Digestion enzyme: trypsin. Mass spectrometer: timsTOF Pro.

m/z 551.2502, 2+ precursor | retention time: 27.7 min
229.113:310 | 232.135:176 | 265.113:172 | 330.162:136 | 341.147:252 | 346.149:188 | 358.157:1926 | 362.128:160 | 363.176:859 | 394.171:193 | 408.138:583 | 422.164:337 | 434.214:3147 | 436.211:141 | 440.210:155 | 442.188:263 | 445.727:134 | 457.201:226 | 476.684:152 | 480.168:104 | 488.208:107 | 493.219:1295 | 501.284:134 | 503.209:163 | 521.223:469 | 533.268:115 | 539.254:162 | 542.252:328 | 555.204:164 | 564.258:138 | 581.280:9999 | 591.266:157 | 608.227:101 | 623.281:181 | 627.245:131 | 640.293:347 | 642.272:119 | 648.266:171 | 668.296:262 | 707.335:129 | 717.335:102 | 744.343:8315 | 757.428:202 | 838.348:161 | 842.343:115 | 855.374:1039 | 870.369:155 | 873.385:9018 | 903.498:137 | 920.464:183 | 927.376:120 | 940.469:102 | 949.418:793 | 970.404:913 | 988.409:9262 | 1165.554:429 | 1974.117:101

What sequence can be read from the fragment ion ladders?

The neutral mass of the precursor (m/z 551.2502, 2+) is 1100.486 Da.

Beginning at water plus a proton (19.018), read the y ions from the C-terminus:
y2 232.135: +213.117 = possibly G + R, or N + V
y3 363.176: +131.041 = M
y4 434.214: +71.038 = A
y5 581.280: +147.066 = F
y6 744.343: +163.063 = Y
y7 873.385: +129.042 = E
y8 988.409: +115.024 = D
Spacing between the final y ion and MH+: 113.08 = L/I

b ladder (N-terminus first), start = proton (1.007):
b2 229.113: +228.106 = possibly D + L/I, or E + V, or M + P, or N + N
b3 358.157: +129.044 = E
b4 521.223: +163.066 = Y
b 870.369: +349.146 = possibly W + Y
b 927.376: +57.007 = G
From the last b ion to the whole peptide (MH+, less water): 156.11 = R

Spectrum assigned to LDEYFAMGR (calc. 1100.496 Da). The mass differences alone cannot distinguish L from I.

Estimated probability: 0.99
Annotation:
| m/z | ion |
|---|---|
| 229.113 | b2 |
| 232.135 | y2 |
| 330.162 | a3 |
| 346.149 | y3-NH3 |
| 358.157 | b3 |
| 363.176 | y3 |
| 408.138 | int. DEY |
| 434.214 | y4 |
| 503.209 | b4-H2O |
| 521.223 | b4 |
| 542.252 | prec-H2O²⁺ |
| 555.204 | int. DEYF |
| 564.258 | y5-NH3 |
| 581.280 | y5 |
| 744.343 | y6 |
| 855.374 | y7-H2O |
| 870.369 | b7 |
| 873.385 | y7 |
| 927.376 | b8 |
| 970.404 | y8-H2O |
| 988.409 | y8 |